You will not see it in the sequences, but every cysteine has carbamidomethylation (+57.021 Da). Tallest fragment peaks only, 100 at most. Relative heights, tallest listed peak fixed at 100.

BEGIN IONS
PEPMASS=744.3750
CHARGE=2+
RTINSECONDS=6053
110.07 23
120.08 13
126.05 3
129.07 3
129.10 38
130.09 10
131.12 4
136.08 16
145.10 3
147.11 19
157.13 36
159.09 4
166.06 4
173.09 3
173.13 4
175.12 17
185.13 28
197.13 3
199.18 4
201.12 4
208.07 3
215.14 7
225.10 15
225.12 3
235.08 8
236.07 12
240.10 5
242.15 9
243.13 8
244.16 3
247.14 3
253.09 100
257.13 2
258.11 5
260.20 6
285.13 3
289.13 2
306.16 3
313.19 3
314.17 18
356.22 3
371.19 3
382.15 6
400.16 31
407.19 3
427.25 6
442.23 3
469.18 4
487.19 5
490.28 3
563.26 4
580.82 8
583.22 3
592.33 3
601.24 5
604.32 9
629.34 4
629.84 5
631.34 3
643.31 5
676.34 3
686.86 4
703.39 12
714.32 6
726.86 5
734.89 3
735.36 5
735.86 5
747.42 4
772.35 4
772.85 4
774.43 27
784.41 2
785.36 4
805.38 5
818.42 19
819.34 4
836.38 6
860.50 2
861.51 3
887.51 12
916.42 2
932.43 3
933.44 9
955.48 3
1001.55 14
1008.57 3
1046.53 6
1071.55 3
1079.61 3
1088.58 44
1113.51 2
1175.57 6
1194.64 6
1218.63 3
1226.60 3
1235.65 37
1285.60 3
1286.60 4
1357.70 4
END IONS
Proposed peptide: DHFSNLAVNAIMR
Confidence: 0.99
Elemental formula: C64H102N20O19S; Monoisotopic mass: 1486.7351 Da; Precursor mass error: +0.2 ppm; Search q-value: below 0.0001; From protein: T-complex protein 1 subunit beta (CCT2, A0A671W8P1); Observed mass: 1486.735 Da; Order not fixed by the main ion series: A10-I11
Ions assigned:
110.07  immonium H
120.08  immonium F
157.13  LA-28 internal
175.12  y1
185.13  LA internal
225.10  a2
235.08  b2-18
253.09  b2
285.13  HF internal
289.13  y2-17
306.16  y2
382.15  b3-18
400.16  b3
469.18  b4-18
487.19  b4
490.28  y4
583.22  b5-18
601.24  b5
604.32  y5
686.86  y12(2+)
703.39  y6
714.32  b6
735.36  precursor-18(2+)
735.86  precursor-17(2+)
774.43  y7
785.36  b7
887.51  y8
1001.55  y9
1071.55  y10-17
1088.58  y10
1218.63  y11-17
1235.65  y11

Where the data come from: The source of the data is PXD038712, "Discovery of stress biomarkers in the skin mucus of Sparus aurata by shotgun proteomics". Taxon: Sparus aurata. Sample details: material: skin mucus; treatment: hypoxia. Proteolysis: trypsin. MS used: Q Exactive.